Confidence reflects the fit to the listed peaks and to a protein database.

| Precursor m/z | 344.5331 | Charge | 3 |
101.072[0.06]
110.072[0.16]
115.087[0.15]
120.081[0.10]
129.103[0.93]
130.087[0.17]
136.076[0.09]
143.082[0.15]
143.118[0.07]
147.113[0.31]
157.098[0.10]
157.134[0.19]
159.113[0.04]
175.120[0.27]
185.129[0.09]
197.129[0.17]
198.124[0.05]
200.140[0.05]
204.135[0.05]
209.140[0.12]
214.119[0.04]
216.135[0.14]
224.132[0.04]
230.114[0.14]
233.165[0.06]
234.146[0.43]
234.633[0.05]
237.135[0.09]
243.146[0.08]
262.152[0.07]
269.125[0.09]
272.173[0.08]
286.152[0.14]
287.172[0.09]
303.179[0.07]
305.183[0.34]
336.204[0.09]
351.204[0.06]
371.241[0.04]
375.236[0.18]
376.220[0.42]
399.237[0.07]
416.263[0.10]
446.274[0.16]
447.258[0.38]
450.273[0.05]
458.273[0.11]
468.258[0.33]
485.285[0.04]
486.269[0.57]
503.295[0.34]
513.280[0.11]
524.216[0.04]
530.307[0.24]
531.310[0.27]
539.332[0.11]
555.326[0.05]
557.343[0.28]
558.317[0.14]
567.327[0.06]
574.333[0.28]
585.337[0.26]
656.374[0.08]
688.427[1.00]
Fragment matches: 129.10 (y1-H2O), 130.09 (y1-NH3), 147.11 (y1), 214.12 (internal AAA), 216.14 (y2-H2O), 224.13 (y5++), 230.11 (internal AAS), 234.15 (y2), 234.63 (b4-H2O++), 269.13 (b2-NH3), 286.15 (b2), 287.17 (y3-H2O), 305.18 (y3), 371.24 (a3), 376.22 (y4), 399.24 (b3), 447.26 (y5), 458.27 (a4), 468.26 (b4-H2O), 486.27 (b4), 557.34 (a5), 567.33 (b5-H2O), 585.34 (b5), 656.37 (b6)
Suggested sequence: ERISVAAASK (99%)
Modifications: none
Precursor error: +0.4 ppm
Explained intensity: 50%
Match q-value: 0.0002
Order taken from the database: E1-R2

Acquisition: The biological source of the sample is Mus musculus. Tryptic digests of cells analysed on EASY-nLC 1000 coupled to Q Exactive HF, positive nanoESI, data-dependent top-20 HCD, MS1 120000 resolution, m/z 300-1800; searched with MaxQuant/Andromeda. Protease: trypsin. Acquisition was done on Q Exactive HF. The software merged each recognised isotope cluster into one peak at charge 1.